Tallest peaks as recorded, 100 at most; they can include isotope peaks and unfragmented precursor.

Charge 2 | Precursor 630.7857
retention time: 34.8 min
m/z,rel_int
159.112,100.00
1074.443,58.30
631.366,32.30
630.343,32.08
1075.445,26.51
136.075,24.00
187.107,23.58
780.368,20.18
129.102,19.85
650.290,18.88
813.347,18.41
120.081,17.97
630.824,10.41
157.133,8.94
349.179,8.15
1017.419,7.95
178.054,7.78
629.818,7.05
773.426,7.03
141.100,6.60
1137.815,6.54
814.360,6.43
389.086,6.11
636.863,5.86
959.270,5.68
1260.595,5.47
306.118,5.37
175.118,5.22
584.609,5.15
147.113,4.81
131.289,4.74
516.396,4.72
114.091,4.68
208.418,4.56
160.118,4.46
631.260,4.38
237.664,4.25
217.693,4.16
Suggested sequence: SVGGFYWDSSR [very high, 99%]
PTMs: none
Molecular formula: C57H77N15O18
Explained intensity: 56%
Cleavages seen: 6 of 10
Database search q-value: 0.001
Order not shown by the fragments: S1-V2, G4-F5, W7-D8
Labelled peaks: 175.12 y1 +R, 349.18 y3 +SS, 650.29 y5 +WD, 813.35 y6 +Y, 1017.42 y8 +GF, 1074.44 y9 +G, 187.11 b2 +SV, 159.11 a2, 120.08 immonium F, 136.08 immonium Y, 1075.45 y9 13C

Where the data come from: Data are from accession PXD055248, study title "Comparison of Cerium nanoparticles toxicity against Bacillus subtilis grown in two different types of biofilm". The sample was taken from Bacillus subtilis. The study compares the proteome of Bacillus subtilis grown in two biofilm modes, pellicle biofilm and swarming, and the bacterial response to cerium oxide and SiO2 nanoparticles at high and low concentrations in each mode. Shotgun proteomics was used to find differences linked to growth mode, such as sporulation, and to nanoparticle exposure, such as iron homeostasis. Sample conditions: strain: NCIB3610. The digest was prepared with trypsin. Acquisition instrument: Q Exactive.